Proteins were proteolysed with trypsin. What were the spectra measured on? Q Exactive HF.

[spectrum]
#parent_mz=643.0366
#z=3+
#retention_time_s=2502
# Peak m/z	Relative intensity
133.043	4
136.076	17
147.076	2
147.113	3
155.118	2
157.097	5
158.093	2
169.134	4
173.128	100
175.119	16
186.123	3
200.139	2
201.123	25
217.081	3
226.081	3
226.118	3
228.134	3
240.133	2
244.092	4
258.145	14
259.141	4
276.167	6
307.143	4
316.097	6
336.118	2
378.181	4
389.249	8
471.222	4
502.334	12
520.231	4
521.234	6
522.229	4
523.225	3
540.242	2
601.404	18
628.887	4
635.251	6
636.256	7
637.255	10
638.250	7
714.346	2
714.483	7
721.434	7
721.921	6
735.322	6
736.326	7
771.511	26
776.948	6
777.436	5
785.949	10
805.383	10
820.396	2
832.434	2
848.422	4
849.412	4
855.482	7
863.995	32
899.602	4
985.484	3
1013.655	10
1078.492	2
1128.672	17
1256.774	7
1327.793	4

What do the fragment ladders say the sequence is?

Precursor (3+) at m/z 643.0366: neutral mass 1926.088 Da.

y ladder from the C-terminus, baseline water + proton = 19.018:
y1 175.119: +156.101 = R
y2 276.167: +101.048 = T
y3 389.249: +113.082 = L/I
y4 502.334: +113.085 = L/I
y5 601.404: +99.070 = V
y6 714.483: +113.079 = L/I
y7 771.511: +57.028 = G
y8 899.602: +128.091 = K
y9 1013.655: +114.053 = N
y10 1128.672: +115.017 = D
y11 1256.774: +128.102 = K
y12 1327.793: +71.019 = A
From the end of the y ladder to the whole peptide (MH+): 599.30 = a gap of unknown composition

The b ions, taken from the N-terminus, build up from a proton (1.007):
b2 201.123: +200.116 = perhaps L/I + S, or T + V (order unknown)
b3 258.145: +57.022 = G

Joining the ladders at b 258.145 and y 1327.793: 342.16 = perhaps R + W (order unknown)

That gives [200.116]G[342.16]AKDNKGLVLLTR; these steps do not settle the rest. L = Leu or Ile.

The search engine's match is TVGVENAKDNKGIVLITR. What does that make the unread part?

200.116: TV, 200.116 by calculation
342.16: VEN, 342.154 by calculation
Peptide mass: 1926.090 Da (calculated).

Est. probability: 99%
What each peak is: 157.097 = int(VG), 158.093 = y1-NH3, 173.128 = a2, 175.119 = y1, 186.123 = y3-H2O++, 200.139 = int(AK), 201.123 = b2, 226.081 = int(EN-H2O), 240.133 = b3-H2O, 244.092 = int(EN), 258.145 = b3, 259.141 = y2-NH3, 276.167 = y2, 389.249 = y3, 502.334 = y4, 601.404 = y5, 628.887 = y11++, 714.483 = y6, 721.434 = y13++, 771.511 = y7, 776.948 = y14-H2O++, 777.436 = y14-NH3++, 785.949 = y14++, 855.482 = y16-NH3++, 863.995 = y16++, 899.602 = y8, 1013.655 = y9, 1128.672 = y10, 1256.774 = y11, 1327.793 = y12